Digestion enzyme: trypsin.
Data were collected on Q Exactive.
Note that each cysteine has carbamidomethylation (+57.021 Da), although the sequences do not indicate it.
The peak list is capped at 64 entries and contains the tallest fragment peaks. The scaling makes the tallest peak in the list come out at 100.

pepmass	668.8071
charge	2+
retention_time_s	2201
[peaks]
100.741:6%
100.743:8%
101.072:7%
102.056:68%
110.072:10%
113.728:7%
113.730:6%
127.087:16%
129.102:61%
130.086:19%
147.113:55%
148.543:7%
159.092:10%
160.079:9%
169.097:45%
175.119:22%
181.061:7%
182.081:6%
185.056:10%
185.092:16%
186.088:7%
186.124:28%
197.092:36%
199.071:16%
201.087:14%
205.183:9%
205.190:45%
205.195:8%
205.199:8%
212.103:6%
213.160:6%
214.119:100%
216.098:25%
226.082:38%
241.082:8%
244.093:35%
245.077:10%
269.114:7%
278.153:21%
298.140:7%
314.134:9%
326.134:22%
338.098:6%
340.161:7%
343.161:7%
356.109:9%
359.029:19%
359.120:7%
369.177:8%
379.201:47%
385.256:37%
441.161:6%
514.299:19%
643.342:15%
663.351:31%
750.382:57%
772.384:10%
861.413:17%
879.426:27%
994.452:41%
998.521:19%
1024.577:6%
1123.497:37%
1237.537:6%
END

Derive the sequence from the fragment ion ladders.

The precursor sits at m/z 668.8071 with charge 2+, so the neutral mass is 1335.600 Da.

y series | from C-terminus | start H2O + H+ (19.018):
y1 147.113: +128.095 = K
y2 278.153: +131.040 = M
y3 379.201: +101.048 = T
y? 663.351: +284.150 = a gap, perhaps Q + R
y? 750.382: +87.031 = S
y? 879.426: +129.044 = E
y? 994.452: +115.026 = D
y? 1123.497: +129.045 = E
y? 1237.537: +114.040 = N
What remains between the final y ion and the whole peptide (MH+)? 99.07 = V

b ions read from the N-terminal end; the starting point is a proton (1.007):
b2 214.119: +213.112 = a gap, perhaps G + R, or N + V
b3 343.161: +129.042 = E

Reading, N- to C-terminus: VNEDES(284.150 Da)TMK (unresolved stretches are given as masses).

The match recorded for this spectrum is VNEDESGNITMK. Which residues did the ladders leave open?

284.150 Da is GNI, whose residues add up to 284.148.
Its calculated mass is 1335.598 Da, and the precursor gives 1335.600.

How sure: confident, 99%
Peak identities: [(102.056, "imm. E"), (129.102, "y1-H2O"), (130.086, "y1-NH3"), (147.113, "y1"), (186.124, "a2"), (197.092, "b2-NH3"), (214.119, "b2"), (216.098, "int NE-CO"), (226.082, "int NE-H2O"), (244.093, "int NE"), (245.077, "int ED"), (278.153, "y2"), (326.134, "b3-NH3"), (343.161, "b3"), (359.120, "int NED"), (379.201, "y3"), (441.161, "b4-NH3"), (663.351, "y6"), (750.382, "y7"), (861.413, "y8-H2O"), (879.426, "y8"), (994.452, "y9"), (1123.497, "y10"), (1237.537, "y11")]